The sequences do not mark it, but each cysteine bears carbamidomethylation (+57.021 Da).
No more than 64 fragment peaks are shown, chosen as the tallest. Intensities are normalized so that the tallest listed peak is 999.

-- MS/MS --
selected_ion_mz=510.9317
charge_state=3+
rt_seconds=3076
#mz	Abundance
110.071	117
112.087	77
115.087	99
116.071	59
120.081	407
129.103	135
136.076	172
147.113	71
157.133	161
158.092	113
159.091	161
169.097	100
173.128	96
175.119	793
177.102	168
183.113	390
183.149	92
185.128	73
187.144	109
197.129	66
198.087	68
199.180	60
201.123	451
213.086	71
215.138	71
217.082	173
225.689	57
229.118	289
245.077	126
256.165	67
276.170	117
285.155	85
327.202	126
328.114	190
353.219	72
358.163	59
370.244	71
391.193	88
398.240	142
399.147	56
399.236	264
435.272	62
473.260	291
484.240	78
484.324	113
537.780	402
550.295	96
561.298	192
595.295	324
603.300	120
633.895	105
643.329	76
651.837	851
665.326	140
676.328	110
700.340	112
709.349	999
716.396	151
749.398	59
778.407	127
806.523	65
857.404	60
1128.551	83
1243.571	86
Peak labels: 175.119 = y1; 391.193 = y3; 561.298 = y5; 676.328 = y6; 473.260 = y8^2; 537.780 = y9^2; 595.295 = y10^2; 651.837 = y11^2; 709.349 = y12^2; 229.118 = b2; 158.092 = y1-17; 643.329 = y11-17^2; 700.340 = y12-18^2; 201.123 = a2; 217.082 = int. TD; 245.077 = int. DE; 358.163 = int. LDE; 399.236 = int. ELR; 112.087 = imm R-17
Ranking: {"LDLDELRDAVTDR": 0.99}
Modified residues: none
Elemental formula: C63H107N19O25
Monoisotopic mass: 1529.7686 Da
Matched intensity: 53%
Observed mass: 1529.773 Da

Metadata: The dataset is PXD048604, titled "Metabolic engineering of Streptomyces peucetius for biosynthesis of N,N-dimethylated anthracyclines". In terms of species, the sample is from Streptomyces peucetius subsp. caesius. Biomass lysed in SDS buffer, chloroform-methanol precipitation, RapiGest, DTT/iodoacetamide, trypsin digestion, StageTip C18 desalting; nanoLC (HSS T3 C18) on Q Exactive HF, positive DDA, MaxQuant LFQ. Proteolytic enzyme: trypsin. Fragment spectra were generated by HCD and measured on Q Exactive HF.